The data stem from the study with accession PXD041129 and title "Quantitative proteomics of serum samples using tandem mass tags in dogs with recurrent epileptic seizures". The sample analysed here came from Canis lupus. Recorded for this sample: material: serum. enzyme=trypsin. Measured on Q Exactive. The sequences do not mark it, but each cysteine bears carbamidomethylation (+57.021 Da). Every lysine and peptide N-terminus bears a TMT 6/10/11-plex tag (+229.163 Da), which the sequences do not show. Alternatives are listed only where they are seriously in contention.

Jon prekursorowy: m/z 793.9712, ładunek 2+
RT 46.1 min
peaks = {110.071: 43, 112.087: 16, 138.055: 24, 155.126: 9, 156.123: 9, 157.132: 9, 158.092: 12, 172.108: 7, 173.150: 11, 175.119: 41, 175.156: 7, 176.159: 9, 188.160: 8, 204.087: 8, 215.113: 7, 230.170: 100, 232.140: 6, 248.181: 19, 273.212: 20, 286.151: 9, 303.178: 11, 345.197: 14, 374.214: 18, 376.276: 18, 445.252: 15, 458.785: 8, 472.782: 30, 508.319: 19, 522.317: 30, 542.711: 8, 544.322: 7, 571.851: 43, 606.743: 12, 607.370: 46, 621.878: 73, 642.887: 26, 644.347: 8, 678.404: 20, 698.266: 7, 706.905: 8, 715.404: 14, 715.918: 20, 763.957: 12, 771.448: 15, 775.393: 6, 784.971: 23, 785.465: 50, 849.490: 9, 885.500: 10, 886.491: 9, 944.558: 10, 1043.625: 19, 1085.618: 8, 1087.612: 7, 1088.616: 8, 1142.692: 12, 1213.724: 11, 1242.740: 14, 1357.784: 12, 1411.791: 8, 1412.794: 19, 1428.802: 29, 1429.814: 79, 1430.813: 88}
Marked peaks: 175.119 -> y1, 232.140 -> y2, 303.178 -> y3, 374.214 -> y4, 445.252 -> y5, 544.322 -> y6, 771.448 -> y8, 1242.740 -> y10, 621.878 -> y10++, 345.197 -> b1, 944.558 -> b4, 1043.625 -> b5, 522.317 -> b5++, 1142.692 -> b6, 571.851 -> b6++, 1213.724 -> b7, 607.370 -> b7++, 642.887 -> b8++, 678.404 -> b9++, 158.092 -> y1-NH3, 215.113 -> y2-NH3, 286.151 -> y3-NH3, 784.971 -> prec-H2O++, 785.465 -> prec-NH3++, 112.087 -> imm R-NH3, 230.170 -> cleaved tag
Putative peptide: DKNQVVAAAGR [99%]
Modified residues: only the fixed ones | Molecular formula: C62[13C]8H121N19[15N]2O20 | Error: -1.7 ppm | Matched intensity: 50% | Backbone bonds with an ion: 9 of 10 | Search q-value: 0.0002 | Protein: Phosphatidylinositol-glycan-specific phospholipase D (GPLD1, A0A8P0PCS1) | Species: Canis lupus | Precursor neutral mass: 1585.928 Da | Order taken from the database: K2-N3